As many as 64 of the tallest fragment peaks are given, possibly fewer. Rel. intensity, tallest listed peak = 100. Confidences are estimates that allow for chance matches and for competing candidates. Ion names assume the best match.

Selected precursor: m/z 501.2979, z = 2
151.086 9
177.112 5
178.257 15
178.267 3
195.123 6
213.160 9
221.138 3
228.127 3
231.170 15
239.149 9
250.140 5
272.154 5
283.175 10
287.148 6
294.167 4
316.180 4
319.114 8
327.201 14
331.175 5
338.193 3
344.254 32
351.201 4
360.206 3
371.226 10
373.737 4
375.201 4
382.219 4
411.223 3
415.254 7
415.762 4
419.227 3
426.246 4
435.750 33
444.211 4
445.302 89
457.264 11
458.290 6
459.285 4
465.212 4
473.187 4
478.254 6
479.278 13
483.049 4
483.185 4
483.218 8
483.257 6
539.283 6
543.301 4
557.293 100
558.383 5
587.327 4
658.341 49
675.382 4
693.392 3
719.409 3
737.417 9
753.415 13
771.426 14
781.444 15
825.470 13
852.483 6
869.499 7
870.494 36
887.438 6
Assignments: 213.160 -> y(2)-H2O, 231.170 -> y(2), 344.254 -> y(3), 444.211 -> b(4), 445.302 -> y(4), 457.264 -> internal ELTI, 539.283 -> b(5)-H2O, 557.293 -> b(5), 558.383 -> y(5), 658.341 -> b(6), 753.415 -> b(7)-H2O, 771.426 -> b(7), 852.483 -> b(8)-H2O, 870.494 -> b(8)
Candidate peptides:
1. SVQELTIVL (99%)
Modifications: none
Formula: C45H80N10O15
Calculated monoisotopic mass: 1000.5805 Da
Precursor mass error: +0.8 ppm
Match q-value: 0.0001
Residues the ladder does not order: S1-E4

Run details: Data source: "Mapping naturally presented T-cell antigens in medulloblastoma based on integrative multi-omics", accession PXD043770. The origin of the sample is Homo sapiens. Recorded for this sample: material: brain tumor tissue; clinical group: medulloblastoma; extract: HLA class I immunoprecipitation (W6/32). The peptides were not produced by a protease digestion step. MS instrument: Orbitrap Fusion Lumos | fragmentation: CID.